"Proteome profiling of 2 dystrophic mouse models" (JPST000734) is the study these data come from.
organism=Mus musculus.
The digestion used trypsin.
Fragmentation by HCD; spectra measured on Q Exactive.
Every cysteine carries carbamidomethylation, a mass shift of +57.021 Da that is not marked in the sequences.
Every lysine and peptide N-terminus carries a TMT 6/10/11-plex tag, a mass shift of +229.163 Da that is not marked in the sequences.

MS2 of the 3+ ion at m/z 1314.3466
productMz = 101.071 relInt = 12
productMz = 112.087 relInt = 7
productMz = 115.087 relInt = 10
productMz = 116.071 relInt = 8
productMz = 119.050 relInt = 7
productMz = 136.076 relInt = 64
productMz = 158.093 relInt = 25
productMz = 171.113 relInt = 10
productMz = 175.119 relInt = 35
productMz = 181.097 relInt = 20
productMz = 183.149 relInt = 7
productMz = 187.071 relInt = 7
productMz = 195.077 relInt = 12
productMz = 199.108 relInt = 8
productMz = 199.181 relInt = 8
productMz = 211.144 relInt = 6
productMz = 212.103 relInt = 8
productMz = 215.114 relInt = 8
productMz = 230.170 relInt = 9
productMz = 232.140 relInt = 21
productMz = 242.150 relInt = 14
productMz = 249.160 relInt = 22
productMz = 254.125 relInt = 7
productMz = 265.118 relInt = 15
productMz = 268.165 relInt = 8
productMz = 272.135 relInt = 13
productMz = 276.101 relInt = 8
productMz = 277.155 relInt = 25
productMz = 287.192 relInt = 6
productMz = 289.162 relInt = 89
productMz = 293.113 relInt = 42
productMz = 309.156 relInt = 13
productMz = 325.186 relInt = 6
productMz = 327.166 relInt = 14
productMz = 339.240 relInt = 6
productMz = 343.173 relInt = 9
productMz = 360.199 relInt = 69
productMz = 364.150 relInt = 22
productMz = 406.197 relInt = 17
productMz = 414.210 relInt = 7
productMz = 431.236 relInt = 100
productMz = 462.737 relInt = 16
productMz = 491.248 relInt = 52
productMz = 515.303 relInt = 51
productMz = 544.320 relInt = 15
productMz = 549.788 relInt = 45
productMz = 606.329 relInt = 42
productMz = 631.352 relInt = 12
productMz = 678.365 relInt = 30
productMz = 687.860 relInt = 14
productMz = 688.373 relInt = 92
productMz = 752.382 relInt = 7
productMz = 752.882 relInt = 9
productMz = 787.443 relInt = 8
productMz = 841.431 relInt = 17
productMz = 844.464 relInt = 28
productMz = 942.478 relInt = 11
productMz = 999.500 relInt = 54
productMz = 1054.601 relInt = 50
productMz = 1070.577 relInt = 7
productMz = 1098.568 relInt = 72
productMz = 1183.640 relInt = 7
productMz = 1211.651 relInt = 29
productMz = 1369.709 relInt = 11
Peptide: GLDYYTGVIYEAVLLQM(+15.99)PTQAGEEPLGVGSIAAGGR (confidence 99%)
Formula: C173[13C]4H279N42[15N]O56S
Precursor error: +1.2 ppm
Matched intensity: 83%
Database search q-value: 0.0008
Source protein: Histidine--tRNA ligase, cytoplasmic (Hars1, Q61035)
Location: 327-362
Protein's organism: Mus musculus
Order not fixed by the main ion series: L2-D3, Y10-A21, G22-E23, P25-L26
Identified fragments: immonium Q 101.071; immonium R-NH3 112.087; immonium Y 136.076; y1-NH3+ 158.093; int AV 171.113; y1+ 175.119; int PT-H2O 181.097; int PL-CO 183.149; int GE 187.071; int PT 199.108; int PL 211.144; y2-NH3+ 215.114; tag ion 230.170; y2+ 232.140; int LQ 242.150; int IY-CO 249.160; int YT 265.118; int PLG 268.165; y3-NH3+ 272.135; int QM(+15.99) 276.101; int IY 277.155; b1+ 287.192; y3+ 289.162; int YE 293.113; int PTQ-H2O 309.156; int PTQ 327.166; y4-NH3+ 343.173; y4+ 360.199; int YEA 364.150; int IYE 406.197; y5-NH3+ 414.210; y5+ 431.236; b3+ 515.303; y6+ 544.320; y7+ 631.352; b4+ 678.365; y8+ 688.373; y9+ 787.443; b5+ 841.431; y10+ 844.464; b6+ 942.478; b7+ 999.500; y12+ 1054.601; a8+ 1070.577; b8+ 1098.568; y13+ 1183.640; b9+ 1211.651; y15+ 1369.709